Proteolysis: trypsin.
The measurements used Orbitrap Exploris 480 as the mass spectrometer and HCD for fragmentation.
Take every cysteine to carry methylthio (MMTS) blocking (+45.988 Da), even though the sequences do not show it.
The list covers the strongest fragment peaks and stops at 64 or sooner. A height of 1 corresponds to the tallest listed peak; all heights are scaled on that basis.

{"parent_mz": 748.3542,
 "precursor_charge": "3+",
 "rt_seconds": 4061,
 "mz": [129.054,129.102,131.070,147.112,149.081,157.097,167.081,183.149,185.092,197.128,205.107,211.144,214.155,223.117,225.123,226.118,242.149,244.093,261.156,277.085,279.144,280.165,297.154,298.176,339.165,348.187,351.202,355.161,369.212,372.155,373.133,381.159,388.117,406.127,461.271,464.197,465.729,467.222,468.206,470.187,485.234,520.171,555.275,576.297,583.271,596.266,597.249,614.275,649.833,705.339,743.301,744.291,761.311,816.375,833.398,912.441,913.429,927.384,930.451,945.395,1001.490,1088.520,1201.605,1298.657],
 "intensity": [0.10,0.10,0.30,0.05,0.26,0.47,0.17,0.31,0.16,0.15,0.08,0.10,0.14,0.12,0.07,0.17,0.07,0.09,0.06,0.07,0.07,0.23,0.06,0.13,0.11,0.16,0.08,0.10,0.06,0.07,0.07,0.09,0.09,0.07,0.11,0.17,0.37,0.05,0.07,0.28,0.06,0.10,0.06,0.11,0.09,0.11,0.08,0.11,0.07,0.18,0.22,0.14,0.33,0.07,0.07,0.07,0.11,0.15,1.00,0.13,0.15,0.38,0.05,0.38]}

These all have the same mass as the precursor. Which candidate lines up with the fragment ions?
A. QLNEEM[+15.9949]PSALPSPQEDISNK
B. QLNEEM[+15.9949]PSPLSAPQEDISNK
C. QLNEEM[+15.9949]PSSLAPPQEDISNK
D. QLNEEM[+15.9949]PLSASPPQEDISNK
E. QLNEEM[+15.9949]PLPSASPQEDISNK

Pick B, QLNEEM[+15.9949]PSPLSAPQEDISNK.

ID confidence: 0.99
Labelled peaks:
  129.102 y1-H2O
  147.112 y1
  157.097 int(PS-CO)
  167.081 int(PS-H2O)
  183.149 int(PL-CO)
  185.092 int(PS)
  211.144 int(PL)
  214.155 a2
  225.123 b2-NH3
  226.118 int(PQ)
  242.149 b2
  244.093 int(NE)
  261.156 y2
  277.085 int(EM[+15.9949])
  280.165 int(SPL-H2O)
  297.154 int(APQ)
  298.176 int(SPL)
  339.165 b3-NH3
  348.187 y3
  355.161 int(PQE)
  369.212 int(PLSA)
  373.133 int(NEE)
  388.117 int(EEM[+15.9949]-H2O)
  406.127 int(EEM[+15.9949])
  461.271 y4
  465.729 y8^2
  467.222 b4-H2O
  468.206 b4-NH3
  470.187 int(PQED)
  485.234 b4
  520.171 int(NEEM[+15.9949])
  576.297 y5
  583.271 int(PQEDI)
  596.266 b5-H2O
  597.249 b5-NH3
  614.275 b5
  649.833 y12^2
  705.339 y6
  743.301 b6-H2O
  744.291 b6-NH3
  761.311 b6
  816.375 y7-NH3
  833.398 y7
  912.441 y8-H2O
  913.429 y8-NH3
  927.384 b8-H2O
  930.451 y8
  945.395 b8
  1001.490 y9
  1088.520 y10
  1201.605 y11
  1298.657 y12